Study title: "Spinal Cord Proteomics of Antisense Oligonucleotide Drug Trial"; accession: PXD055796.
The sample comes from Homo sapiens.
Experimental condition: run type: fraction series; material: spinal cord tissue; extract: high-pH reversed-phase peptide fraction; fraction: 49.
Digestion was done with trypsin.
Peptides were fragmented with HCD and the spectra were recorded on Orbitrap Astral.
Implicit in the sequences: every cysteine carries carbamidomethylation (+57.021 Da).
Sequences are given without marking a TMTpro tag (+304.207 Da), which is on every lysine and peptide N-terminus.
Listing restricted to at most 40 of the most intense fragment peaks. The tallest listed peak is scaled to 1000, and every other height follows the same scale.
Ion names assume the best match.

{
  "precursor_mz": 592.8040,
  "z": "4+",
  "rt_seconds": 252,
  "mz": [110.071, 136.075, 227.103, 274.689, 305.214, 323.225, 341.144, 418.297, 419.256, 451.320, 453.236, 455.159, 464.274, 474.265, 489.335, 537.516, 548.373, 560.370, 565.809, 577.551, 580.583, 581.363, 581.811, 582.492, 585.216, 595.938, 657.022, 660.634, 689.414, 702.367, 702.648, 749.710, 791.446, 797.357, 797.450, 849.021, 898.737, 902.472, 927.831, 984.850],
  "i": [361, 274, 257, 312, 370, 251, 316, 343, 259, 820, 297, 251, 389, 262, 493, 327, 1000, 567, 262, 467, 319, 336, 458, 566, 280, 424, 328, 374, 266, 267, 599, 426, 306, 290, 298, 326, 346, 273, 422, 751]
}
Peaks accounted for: 451.320 y1+ +K, 548.373 y2+ +P, 274.689 y2++, 791.446 y4+ +EN, 418.297 b1+ +I, 489.335 b2+ +A, 560.370 b3+ +A, 689.414 b4+ +E, 341.144 PEN internal, 305.214 whole tag
Proposed peptide: IAAESSENVDCPENPK 0.90
PTMs: only the fixed ones; Molecular formula: C87[13C]14H164N22[15N]4O36S; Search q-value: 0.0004